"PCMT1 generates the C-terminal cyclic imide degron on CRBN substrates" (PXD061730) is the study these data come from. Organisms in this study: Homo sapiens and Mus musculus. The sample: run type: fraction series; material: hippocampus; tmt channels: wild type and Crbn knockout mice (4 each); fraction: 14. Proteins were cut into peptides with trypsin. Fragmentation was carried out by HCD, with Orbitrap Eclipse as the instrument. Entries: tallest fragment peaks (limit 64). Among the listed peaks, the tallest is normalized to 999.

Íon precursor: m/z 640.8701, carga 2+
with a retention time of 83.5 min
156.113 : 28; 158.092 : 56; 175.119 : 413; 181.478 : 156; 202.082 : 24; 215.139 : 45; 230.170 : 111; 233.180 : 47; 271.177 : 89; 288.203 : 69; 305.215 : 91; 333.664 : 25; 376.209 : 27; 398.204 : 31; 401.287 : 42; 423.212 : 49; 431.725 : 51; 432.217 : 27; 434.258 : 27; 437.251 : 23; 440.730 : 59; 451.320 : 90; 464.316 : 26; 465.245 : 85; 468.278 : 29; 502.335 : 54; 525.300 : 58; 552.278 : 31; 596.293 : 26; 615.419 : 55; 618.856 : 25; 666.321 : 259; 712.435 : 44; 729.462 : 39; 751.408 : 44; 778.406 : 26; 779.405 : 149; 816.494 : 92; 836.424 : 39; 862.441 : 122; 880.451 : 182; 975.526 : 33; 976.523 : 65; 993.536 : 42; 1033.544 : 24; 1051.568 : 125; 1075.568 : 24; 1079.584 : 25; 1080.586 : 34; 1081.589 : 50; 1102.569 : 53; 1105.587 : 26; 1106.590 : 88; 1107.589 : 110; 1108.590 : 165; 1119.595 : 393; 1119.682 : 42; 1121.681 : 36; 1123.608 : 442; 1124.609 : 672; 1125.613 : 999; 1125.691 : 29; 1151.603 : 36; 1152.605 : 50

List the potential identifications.
- [TMTpro]-C[Carbamidomethyl]SNITIIR: 0.99

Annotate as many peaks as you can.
{"y1-17": 158.092, "y1": 175.119, "y2-17": 271.177, "y2": 288.203, "cleaved tag": 305.215, "y3": 401.287, "a1": 437.251, "b1": 465.245, "y4": 502.335, "b2": 552.278, "y5": 615.419, "b3": 666.321, "y6-17": 712.435, "y6": 729.462, "a4": 751.408, "b4": 779.405, "y7": 816.494, "b5-18": 862.441, "b5": 880.451, "b6-18": 975.526, "b6": 993.536}